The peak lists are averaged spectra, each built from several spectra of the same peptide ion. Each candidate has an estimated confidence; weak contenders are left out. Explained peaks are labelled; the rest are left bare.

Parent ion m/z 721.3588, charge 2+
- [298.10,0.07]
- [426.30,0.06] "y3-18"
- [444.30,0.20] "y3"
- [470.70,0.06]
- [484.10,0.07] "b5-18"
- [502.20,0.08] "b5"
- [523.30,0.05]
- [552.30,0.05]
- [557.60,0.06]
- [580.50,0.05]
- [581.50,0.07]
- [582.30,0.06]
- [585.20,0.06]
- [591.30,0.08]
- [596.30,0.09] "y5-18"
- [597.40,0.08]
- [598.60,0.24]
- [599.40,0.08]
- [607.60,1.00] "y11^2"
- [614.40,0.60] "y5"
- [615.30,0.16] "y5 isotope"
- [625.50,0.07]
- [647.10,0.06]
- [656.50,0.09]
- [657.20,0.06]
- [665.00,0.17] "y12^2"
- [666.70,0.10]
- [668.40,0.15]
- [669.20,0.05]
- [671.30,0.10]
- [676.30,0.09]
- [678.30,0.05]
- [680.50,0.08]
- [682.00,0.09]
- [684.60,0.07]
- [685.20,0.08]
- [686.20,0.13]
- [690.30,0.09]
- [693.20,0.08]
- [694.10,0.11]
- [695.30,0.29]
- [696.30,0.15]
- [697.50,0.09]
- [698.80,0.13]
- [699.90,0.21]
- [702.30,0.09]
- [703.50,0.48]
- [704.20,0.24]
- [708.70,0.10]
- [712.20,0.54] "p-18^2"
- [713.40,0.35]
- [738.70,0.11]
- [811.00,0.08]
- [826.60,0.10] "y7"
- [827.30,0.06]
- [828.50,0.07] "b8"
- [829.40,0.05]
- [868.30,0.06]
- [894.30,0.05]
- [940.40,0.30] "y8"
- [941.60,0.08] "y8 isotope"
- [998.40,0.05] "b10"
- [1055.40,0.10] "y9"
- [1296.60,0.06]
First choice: IDGTDNIVGLC[Carbamidomethyl]HK
Assignment confidence: 99%
Modified residues: carbamidomethylation on C11
Calculated monoisotopic mass: 1440.7031 Da
Intensity explained: 42%
Cleavages seen: 7 of 12
Source protein: rRNA biogenesis protein rrp5 (rrp5, O74835)
Residues whose order the peaks leave open: G3-T4, I7-V8, G9-L10, C11-K13

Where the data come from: Sample source (organism): Schizosaccharomyces pombe. Tandem mass spectra were obtained by CID. Fragments were measured at unit resolution, so match them within 0.5 m/z.